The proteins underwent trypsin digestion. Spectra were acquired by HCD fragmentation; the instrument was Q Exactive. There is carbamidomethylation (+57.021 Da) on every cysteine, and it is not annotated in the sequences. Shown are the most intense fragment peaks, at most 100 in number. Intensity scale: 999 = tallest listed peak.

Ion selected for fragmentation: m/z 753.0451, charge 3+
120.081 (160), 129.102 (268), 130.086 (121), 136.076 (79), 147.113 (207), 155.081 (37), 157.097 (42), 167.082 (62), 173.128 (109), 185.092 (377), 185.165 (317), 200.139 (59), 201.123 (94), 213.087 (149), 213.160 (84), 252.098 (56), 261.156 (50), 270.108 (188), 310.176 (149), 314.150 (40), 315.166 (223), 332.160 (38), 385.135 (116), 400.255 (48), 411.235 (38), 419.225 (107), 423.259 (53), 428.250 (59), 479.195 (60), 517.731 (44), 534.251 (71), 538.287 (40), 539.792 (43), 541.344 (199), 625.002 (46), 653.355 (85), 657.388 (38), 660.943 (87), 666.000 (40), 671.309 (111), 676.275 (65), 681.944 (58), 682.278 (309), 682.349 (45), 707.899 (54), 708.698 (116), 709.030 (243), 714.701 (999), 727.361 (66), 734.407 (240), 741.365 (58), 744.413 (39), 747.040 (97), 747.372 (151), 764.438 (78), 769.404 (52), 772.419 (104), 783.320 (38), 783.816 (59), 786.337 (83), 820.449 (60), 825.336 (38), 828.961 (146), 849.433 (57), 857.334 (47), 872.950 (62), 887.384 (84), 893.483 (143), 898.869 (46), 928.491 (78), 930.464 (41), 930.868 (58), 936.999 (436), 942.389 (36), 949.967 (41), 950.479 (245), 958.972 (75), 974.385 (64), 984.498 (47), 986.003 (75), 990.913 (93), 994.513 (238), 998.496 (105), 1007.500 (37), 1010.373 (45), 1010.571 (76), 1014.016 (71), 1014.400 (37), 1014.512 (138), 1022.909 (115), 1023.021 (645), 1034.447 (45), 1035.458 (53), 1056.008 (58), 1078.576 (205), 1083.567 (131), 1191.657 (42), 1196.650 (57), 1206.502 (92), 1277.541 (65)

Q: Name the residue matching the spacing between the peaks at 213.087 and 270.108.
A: A residue mass of 57.021, that of glycine (G), matches the observed gap of 57.021.

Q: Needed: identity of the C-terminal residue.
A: Lysine, i.e. K.

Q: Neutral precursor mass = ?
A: (m/z − 1.00728) × 3 = 2256.113 Da.

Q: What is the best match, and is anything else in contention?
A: DPGDSEELTRFPGLRGPTGQK [99%]

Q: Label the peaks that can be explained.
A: {"120.081": "immonium F", "129.102": "y1-H2O", "130.086": "y1-NH3", "147.113": "y1", "185.092": "a2", "213.087": "b2", "252.098": "b3-H2O", "270.108": "b3", "315.166": "y3-NH3", "385.135": "b4", "682.349": "y19 3+", "707.899": "y13 2+", "714.701": "y20 3+", "747.040": "precursor-H2O 3+", "747.372": "precursor-NH3 3+", "764.438": "y14 2+", "820.449": "y15-NH3 2+", "828.961": "y15 2+", "893.483": "y16 2+", "928.491": "y17-NH3 2+", "936.999": "y17 2+", "986.003": "y18-NH3 2+", "994.513": "y18 2+", "1010.571": "y10", "1014.016": "y19-H2O 2+", "1014.512": "y19-NH3 2+", "1023.021": "y19 2+", "1056.008": "b20 2+"}
Another precursor seems to contribute: SLNIKTDPVDIYK, 2+, precursor 753.41. Ions: b2 201.123, y2 310.176, y3 423.259, b4 428.250, y4 538.287, b6 657.388, y6 734.407, b7 772.419, y7 849.433, y8 950.479, y9 1078.576, b10 1083.567, y10 1191.657, b11 1196.650